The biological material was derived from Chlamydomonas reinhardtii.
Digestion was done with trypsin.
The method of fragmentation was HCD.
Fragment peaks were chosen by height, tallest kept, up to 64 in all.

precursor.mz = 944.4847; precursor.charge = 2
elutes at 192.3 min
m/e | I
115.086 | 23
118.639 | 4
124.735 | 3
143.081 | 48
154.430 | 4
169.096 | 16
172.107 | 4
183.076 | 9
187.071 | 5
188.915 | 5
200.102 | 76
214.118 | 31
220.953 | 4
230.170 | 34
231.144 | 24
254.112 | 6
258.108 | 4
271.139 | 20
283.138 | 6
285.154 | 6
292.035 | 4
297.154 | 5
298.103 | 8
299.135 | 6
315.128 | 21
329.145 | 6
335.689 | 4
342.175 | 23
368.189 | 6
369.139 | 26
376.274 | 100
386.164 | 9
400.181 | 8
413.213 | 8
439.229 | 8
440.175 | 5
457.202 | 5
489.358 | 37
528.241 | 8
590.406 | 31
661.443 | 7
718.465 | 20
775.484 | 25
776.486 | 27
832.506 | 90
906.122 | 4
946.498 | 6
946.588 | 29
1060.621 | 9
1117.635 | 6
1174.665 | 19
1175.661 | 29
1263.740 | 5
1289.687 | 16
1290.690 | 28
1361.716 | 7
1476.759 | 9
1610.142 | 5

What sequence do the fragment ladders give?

With m/z 944.4847 and charge 2+, the precursor has a neutral mass of 1886.955 Da.

We read the y series from the C-terminus, starting from water plus a proton (19.018):
y1 376.274: +357.256 = K(+229.16)
y2 489.358: +113.084 = L/I
y3 590.406: +101.048 = T
y4 661.443: +71.037 = A
y5 718.465: +57.022 = G
y6 775.484: +57.019 = G
y7 832.506: +57.022 = G
y9 1060.621: +228.115 = a gap consistent with D + L/I, or E + V
y10 1117.635: +57.014 = G
y11 1174.665: +57.030 = G
y12 1289.687: +115.022 = D
From: last y ion; to: whole peptide (MH+); difference: 598.28 = a gap of unknown composition

b fragments, read from the N-terminus, starting with one proton (1.007):
b2 143.081: +142.074 = maybe A + A
b3 214.118: +71.037 = A
b4 342.175: +128.057 = Q
b5 413.213: +71.038 = A
b6 528.241: +115.028 = D

Joining the ladders at b 528.241 and y 1289.687: 71.04 = A

That gives [142.074 Da]AQADADGG[228.115 Da]GGGATLK[+229.1629]; these steps do not settle the rest. L = Leu or Ile.

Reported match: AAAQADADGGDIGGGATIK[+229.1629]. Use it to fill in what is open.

AA weighs 142.074, for the gap of 142.074.
DI weighs 228.111, for the gap of 228.115.
Peptide mass: 1886.954 Da (calculated).

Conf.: near certain, 99%
Peak annotations:
y1	376.274
y2	489.358
y3	590.406
y4	661.443
y5	718.465
y6	775.484
y7	832.506
y9	1060.621
y10	1117.635
y11	1174.665
y12	1289.687
b2	143.081
b3	214.118
b4	342.175
b5	413.213
b6	528.241
a2	115.086
AQ-CO internal	172.107
AD internal	187.071
AQ internal	200.102
ADA internal	258.108
AAQ internal	271.139
IGGG internal	285.154
QAD internal	315.128
AQAD internal	386.164
tag ion	230.170